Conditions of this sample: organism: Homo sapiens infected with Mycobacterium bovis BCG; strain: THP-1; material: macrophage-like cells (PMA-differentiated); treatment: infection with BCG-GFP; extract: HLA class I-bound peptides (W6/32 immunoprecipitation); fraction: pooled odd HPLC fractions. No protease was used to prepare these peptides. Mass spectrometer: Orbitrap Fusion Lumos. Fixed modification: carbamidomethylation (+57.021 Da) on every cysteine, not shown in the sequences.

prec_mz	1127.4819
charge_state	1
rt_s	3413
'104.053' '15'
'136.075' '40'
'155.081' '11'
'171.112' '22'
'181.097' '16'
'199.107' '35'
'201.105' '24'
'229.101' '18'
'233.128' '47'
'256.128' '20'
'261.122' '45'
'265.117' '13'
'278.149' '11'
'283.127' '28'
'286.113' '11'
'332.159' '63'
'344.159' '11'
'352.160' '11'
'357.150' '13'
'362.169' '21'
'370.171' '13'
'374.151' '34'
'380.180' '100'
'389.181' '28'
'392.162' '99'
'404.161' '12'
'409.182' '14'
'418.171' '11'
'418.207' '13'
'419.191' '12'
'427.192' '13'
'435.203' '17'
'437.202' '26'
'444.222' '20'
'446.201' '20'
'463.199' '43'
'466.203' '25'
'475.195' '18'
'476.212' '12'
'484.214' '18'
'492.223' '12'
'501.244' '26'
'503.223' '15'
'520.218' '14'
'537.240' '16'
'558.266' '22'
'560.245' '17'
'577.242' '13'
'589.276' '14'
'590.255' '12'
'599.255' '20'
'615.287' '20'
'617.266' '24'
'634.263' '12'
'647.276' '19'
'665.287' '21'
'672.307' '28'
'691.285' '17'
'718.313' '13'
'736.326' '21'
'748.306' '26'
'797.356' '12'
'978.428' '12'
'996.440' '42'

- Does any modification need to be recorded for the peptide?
  None.

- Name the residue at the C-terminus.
  Tyrosine, symbol Y.

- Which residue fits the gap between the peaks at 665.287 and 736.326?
  The gap amounts to 71.039; the matching residue is alanine (A) at residue mass 71.037.

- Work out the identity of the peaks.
  283.127 [y2 +TY] | 380.180 [y3 +P] | 437.202 [y4 +G] | 665.287 [y8] | 736.326 [y9 +A] | 996.440 [y11 +PY] | 229.101 [b2 +MP] | 392.162 [b3 +Y] | 463.199 [b4 +A] | 520.218 [b5 +G] | 577.242 [b6 +G] | 634.263 [b7 +G] | 691.285 [b8 +G] | 748.306 [b9 +G] | 265.117 [y2-H2O] | 362.169 [y3-H2O] | 419.191 [y4-H2O] | 590.255 [y7-H2O] | 647.276 [y8-H2O] | 718.313 [y9-H2O] | 978.428 [y11-H2O] | 201.105 [a2] | 435.203 [a4] | 492.223 [a5] | 155.081 [int. GP] | 171.112 [int. PT-CO] | 181.097 [int. PT-H2O] | 199.107 [int. PT] | 233.128 [int. PY-CO] | 256.128 [int. GPT] | 261.122 [int. PY] | 332.159 [int. PYA] | 389.181 [int. PYAG] | 446.201 [int. PYAGG] | 503.223 [int. PYAGGG] | 104.053 [imm. M] | 136.075 [imm. Y]

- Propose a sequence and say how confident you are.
  MPYAGGGGGPTY - high

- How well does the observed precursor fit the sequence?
  The calculated m/z comes out at 1127.4826, for an error of -0.6 ppm.

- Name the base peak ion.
  The signal at m/z 380.180 corresponds to y3, namely the last 3 residues (PTY), charge 1+.